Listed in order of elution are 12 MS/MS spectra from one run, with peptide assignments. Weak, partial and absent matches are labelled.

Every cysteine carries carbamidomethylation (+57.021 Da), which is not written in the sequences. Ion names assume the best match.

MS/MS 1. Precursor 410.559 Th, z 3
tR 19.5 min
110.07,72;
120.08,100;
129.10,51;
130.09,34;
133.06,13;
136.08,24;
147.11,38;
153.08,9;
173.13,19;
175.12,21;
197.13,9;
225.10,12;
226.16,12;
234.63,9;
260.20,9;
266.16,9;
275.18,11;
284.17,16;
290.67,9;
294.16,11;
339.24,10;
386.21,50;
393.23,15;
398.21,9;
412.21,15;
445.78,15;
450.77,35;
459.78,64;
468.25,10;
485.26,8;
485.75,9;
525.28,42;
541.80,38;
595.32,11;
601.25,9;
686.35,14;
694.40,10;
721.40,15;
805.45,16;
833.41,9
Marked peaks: y1 (147.11); y2 (260.20); y8++ (485.26); y9++ (541.80); b7 (833.41); y1-H2O (129.10); y1-NH3 (130.09); immonium H (110.07); immonium F (120.08)
Call: FLRASEEHLK
Reliability: confident, 99%
Runners-up: none
Apparently also in the isolation window: RTQPPPKLPVGPSHK/4 at m/z 410.49, with y2 (284.17); b3 (386.21); y4 (468.25); y5 (525.28); y7 (721.40)

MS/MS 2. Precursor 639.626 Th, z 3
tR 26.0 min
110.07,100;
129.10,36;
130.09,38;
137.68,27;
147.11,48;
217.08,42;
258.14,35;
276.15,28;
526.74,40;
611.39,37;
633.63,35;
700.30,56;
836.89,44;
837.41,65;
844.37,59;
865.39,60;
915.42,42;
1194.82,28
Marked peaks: y1 (147.11); y2 (276.15); y7 (865.39); y15++ (836.89); b8 (844.37); b9 (915.42); b10++ (526.74); b13++ (700.30); y1-H2O (129.10); y1-NH3 (130.09); y2-H2O (258.14); a2 (217.08); prec-H2O+++ (633.63); immonium H (110.07)
Call: DESVARADAHSMELEEK
Reliability: probable, 90%
Runners-up: none

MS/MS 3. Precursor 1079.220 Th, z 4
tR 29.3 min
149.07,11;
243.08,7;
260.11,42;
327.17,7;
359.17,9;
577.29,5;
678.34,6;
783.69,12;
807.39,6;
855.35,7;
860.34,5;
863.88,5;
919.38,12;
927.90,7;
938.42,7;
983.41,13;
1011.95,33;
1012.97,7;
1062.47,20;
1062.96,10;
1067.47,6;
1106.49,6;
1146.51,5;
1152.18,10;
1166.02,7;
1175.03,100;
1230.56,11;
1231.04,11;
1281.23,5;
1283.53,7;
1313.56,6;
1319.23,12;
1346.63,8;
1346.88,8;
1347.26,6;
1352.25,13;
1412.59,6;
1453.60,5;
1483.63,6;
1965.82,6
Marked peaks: y6 (577.29); y7 (678.34); y8 (807.39); y9 (938.42); y10 (1067.47); y12 (1283.53); y13 (1412.59); y14 (1483.63); y17++ (927.90); y19++ (1011.95); y20++ (1062.47); y22++ (1175.03); y22+++ (783.69); y31+++ (1152.18); y35+++ (1319.23); y36+++ (1352.25); b2 (260.11); b3 (359.17); b7 (860.34); b12 (1453.60); b14++ (855.35); b15++ (919.38); b16 (1965.82); b16++ (983.41); b19++ (1146.51); b21++ (1230.56); y22-H2O++ (1166.02); b2-NH3 (243.08); PQT internal (327.17)
Call: MQVDQEEPHTEEQQQQPQTPAENKAESEEMETSQAGSK
Reliability: probable, 90%
Runners-up: none

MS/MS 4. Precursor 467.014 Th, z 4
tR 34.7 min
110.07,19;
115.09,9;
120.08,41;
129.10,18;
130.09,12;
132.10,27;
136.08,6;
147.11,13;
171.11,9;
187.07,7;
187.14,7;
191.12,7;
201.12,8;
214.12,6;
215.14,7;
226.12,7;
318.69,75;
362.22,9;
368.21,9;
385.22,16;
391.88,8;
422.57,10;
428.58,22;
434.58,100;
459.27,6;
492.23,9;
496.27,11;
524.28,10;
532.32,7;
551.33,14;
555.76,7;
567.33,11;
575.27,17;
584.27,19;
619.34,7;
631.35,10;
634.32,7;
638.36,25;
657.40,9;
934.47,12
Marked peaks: y1 (147.11); y8 (934.47); y9++ (524.28); y13+++ (496.27); b11++ (631.35); y1-H2O (129.10); y1-NH3 (130.09); b3-NH3 (362.22); b4-NH3 (459.27); immonium H (110.07)
Call: KIHPQTIISGWREATK
Reliability: probable, 90%
Runners-up: none

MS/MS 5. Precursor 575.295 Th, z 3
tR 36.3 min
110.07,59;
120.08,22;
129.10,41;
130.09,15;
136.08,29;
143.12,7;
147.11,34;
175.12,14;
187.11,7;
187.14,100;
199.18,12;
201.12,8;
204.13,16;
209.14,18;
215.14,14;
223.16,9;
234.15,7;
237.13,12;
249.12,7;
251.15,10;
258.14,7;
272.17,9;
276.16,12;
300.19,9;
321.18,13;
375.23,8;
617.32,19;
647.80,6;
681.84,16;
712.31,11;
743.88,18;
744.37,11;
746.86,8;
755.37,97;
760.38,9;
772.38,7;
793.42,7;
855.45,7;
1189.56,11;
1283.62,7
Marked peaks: y1 (147.11); y2 (234.15); y3 (321.18); y10++ (617.32); y11++ (681.84); y12++ (755.37); b2 (215.14); y1-H2O (129.10); y1-NH3 (130.09); y7-NH3 (760.38); y12-NH3++ (746.86); a2 (187.14); immonium H (110.07); immonium F (120.08); immonium Y (136.08)
Call: TIFEYHRVELDSSK
Reliability: probable, 90%
Runners-up: none

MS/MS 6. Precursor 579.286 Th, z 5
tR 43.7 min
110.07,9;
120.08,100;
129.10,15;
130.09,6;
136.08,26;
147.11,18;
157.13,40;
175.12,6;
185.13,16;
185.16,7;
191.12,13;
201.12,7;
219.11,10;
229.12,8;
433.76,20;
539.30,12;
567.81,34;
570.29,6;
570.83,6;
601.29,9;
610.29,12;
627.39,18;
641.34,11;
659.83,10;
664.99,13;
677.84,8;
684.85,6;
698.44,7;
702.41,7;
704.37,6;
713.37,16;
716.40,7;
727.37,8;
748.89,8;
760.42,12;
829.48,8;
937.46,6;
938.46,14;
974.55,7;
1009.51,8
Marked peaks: y1 (147.11); y6 (627.39); y7 (698.44); y12++ (539.30); y13++ (567.81); y14++ (641.34); y15++ (684.85); y16++ (713.37); y17++ (748.89); b2 (185.13); y1-H2O (129.10); y1-NH3 (130.09); y16-H2O++ (704.37); a2 (157.13); FA-CO internal (191.12); FA internal (219.11); immonium H (110.07); immonium F (120.08)
Call: AIEMERGNFGGSFAGSFGGAGGHAPGVARK
Reliability: probable, 90%
Runners-up: none

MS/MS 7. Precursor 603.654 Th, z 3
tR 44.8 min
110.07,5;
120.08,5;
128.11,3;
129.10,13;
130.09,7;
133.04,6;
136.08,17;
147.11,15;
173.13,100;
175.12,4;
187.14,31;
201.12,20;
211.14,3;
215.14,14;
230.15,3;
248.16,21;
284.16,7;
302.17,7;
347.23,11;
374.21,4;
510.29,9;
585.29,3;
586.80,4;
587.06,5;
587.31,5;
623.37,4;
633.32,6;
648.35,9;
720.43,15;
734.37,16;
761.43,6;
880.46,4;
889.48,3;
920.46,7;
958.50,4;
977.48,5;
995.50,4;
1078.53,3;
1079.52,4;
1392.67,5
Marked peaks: y1 (175.12); y5 (633.32); y6 (734.37); y8 (920.46); b5 (648.35); b6 (761.43); b7 (889.48); b8-H2O (958.50); immonium Y (136.08)
Call: NRTLYLQSVTSIEER
Reliability: probable, 90%
Runners-up: none

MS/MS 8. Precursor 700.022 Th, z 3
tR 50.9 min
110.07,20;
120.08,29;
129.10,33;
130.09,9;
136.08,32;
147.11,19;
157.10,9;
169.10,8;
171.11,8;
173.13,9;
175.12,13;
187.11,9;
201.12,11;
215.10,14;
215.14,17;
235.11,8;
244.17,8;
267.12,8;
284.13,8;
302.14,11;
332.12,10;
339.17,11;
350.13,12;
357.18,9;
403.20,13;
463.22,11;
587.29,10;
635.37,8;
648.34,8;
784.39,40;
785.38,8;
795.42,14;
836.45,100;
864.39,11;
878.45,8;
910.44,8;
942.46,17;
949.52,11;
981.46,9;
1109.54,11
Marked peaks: y1 (147.11); y14++ (784.39); b2 (157.10); y1-NH3 (130.09); a2 (129.10); immonium F (120.08)
Call: VGSSSLPSSSMFVLGRTEEK
Reliability: possible, 60%
Runners-up: another sequence or form [possible, 40%]

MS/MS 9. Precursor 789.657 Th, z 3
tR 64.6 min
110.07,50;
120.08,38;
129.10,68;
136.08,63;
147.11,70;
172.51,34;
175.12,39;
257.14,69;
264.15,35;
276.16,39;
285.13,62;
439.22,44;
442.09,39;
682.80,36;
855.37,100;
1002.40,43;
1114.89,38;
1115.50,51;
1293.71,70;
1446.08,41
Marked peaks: y1 (147.11); y2 (276.16); y3 (439.22); y7 (855.37); y8 (1002.40); y9 (1115.50); y1-H2O (129.10); immonium Y (136.08)
Call: MTLSDPSEM(+15.99)DELM(+15.99)SEEAYEK
Reliability: possible, 50%
Runners-up: M(+15.99)TLSDPSEMDELM(+15.99)SEEAYEK [possible, 40%]
The fragments leave the site open.

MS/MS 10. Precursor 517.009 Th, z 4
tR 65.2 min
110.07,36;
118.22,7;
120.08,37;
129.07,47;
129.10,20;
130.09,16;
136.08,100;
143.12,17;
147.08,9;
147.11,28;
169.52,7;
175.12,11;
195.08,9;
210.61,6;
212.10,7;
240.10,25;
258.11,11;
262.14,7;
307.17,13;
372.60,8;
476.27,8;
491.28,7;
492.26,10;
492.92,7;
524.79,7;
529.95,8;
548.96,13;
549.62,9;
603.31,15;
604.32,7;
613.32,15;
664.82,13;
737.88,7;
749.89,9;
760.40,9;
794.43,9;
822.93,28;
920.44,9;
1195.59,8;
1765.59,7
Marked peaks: y1 (147.11); y2 (262.14); y4 (476.27); y5 (613.32); y5++ (307.17); y6 (760.40); y12++ (737.88); y12+++ (492.26); y13++ (794.43); y13+++ (529.95); y14++ (822.93); y14+++ (548.96); y15+++ (603.31); b2 (258.11); y1-H2O (129.10); y1-NH3 (130.09); b2-H2O (240.10); immonium H (110.07); immonium F (120.08); immonium Y (136.08)
Call: EQYGIQRVEAMFHTLDK
Reliability: confident, 99%
Runners-up: none

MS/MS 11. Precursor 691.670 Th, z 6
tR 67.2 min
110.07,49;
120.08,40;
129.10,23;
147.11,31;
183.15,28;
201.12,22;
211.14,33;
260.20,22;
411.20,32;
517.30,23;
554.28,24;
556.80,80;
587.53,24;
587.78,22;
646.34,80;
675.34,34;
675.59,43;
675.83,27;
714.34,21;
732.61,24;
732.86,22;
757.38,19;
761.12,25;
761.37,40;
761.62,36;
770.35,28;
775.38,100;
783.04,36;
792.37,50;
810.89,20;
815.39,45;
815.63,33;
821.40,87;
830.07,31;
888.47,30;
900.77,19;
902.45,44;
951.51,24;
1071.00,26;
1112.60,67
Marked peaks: y1 (147.11); y2 (260.20); y5 (517.30); y6 (646.34); y7 (775.38); y8 (888.47); b18++ (1071.00); b18+++ (714.34); b20+++ (792.37); b21+++ (830.07); y1-H2O (129.10); y7-H2O (757.38); PLIDD internal (554.28); immonium H (110.07); immonium F (120.08)
Call: TSIHNFMAHPEFRIEDSQPHIPLIDDTDLEEDAALK
Reliability: probable, 90%
Runners-up: none

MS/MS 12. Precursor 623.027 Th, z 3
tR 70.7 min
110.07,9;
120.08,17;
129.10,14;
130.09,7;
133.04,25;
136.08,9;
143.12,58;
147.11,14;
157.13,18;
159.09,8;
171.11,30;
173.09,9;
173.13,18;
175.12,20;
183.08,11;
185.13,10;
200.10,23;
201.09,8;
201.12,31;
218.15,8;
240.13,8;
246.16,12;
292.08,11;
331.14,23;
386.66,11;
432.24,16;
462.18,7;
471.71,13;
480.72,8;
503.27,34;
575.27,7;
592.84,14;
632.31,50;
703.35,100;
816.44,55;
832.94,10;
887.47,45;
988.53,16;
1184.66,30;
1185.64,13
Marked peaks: y1 (147.11); y2 (218.15); y5 (503.27); y11 (1184.66); y11++ (592.84); b2 (200.10); y1-H2O (129.10); y1-NH3 (130.09); y2-NH3 (201.12); b2-NH3 (183.08)
Call: AQIGTVLPSLIDRLGDAK
Reliability: probable, 90%
Runners-up: none
Apparently also in the isolation window: AVCMLSNTTAIAEAWAR/3 at m/z 622.31, with b2 (171.11); y1 (175.12); y2 (246.16); b3 (331.14); y3 (432.24); b4 (462.18); b5 (575.27); y5 (632.31); y6 (703.35); y7 (816.44); y8 (887.47)

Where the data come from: The study's record names Homo sapiens and Mus musculus. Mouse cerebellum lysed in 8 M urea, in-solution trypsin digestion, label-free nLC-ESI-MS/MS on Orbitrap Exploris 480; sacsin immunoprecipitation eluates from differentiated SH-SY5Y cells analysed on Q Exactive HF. Conditions of this sample: strain: C57BL/6; material: cerebellum; genotype: wild type; extract: whole tissue lysate (8 M urea); method: Orbitrap Exploris 480. The digesting enzyme was trypsin. Method used for fragmentation: HCD.